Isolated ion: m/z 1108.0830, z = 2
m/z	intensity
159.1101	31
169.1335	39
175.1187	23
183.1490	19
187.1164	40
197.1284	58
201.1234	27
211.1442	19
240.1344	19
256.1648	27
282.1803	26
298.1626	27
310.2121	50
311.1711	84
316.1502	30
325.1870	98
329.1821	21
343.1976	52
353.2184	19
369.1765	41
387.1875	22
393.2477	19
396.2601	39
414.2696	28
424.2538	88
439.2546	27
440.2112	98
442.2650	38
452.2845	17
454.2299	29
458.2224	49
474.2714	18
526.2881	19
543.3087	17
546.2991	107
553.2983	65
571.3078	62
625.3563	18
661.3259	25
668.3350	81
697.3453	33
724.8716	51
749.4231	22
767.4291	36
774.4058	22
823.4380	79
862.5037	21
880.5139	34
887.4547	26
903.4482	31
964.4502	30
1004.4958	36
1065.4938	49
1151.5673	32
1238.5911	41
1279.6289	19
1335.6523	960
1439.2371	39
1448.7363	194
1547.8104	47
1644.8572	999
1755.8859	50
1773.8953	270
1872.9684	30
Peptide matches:
- AALSVEPVLPSFTEIDSGNLR | very high
Chemical formula: C98H159N25O33
Monoisotopic mass: 2214.1532 Da
Precursor error: -0.8 ppm
Matched intensity: 81%
Bonds covered: 15 of 20
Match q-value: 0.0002
Measured neutral mass: 2214.151 Da
Labelled peaks:
159.1101	31	n/a
169.1335	39	PV-CO internal
175.1187	23	y1
183.1490	19	LP-CO internal
187.1164	40	n/a
197.1284	58	PV internal
201.1234	27	LS internal
211.1442	19	LP internal
240.1344	19	n/a
256.1648	27	b3
282.1803	26	n/a
298.1626	27	n/a
310.2121	50	PVL internal
311.1711	84	n/a
316.1502	30	SVE internal
325.1870	98	b4-H2O
329.1821	21	n/a
343.1976	52	b4
353.2184	19	n/a
369.1765	41	n/a
387.1875	22	n/a
393.2477	19	n/a
396.2601	39	n/a
414.2696	28	a5
424.2538	88	b5-H2O
439.2546	27	EPVL internal
440.2112	98	n/a
442.2650	38	b5
452.2845	17	n/a
454.2299	29	n/a
458.2224	49	n/a
474.2714	18	n/a
526.2881	19	n/a
543.3087	17	n/a
546.2991	107	y5
553.2983	65	b6-H2O
571.3078	62	b6
625.3563	18	n/a
661.3259	25	y6
668.3350	81	y12²⁺
697.3453	33	n/a
724.8716	51	y13²⁺
749.4231	22	b8-H2O
767.4291	36	b8
774.4058	22	y7
823.4380	79	n/a
862.5037	21	b9-H2O
880.5139	34	b9
887.4547	26	y16²⁺
903.4482	31	y8
964.4502	30	n/a
1004.4958	36	y9
1065.4938	49	n/a
1151.5673	32	y10
1238.5911	41	y11
1279.6289	19	n/a
1335.6523	960	y12
1439.2371	39	n/a
1448.7363	194	y13
1547.8104	47	y14
1644.8572	999	y15
1755.8859	50	y16-H2O
1773.8953	270	y16
1872.9684	30	y17

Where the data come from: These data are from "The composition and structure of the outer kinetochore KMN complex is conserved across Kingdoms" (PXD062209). Origin (species): Arabidopsis thaliana. Recorded for this sample: material: cell suspension culture; extract: GSrhino affinity purification, on-bead digest. The digesting enzyme was trypsin. Instrument = Q Exactive.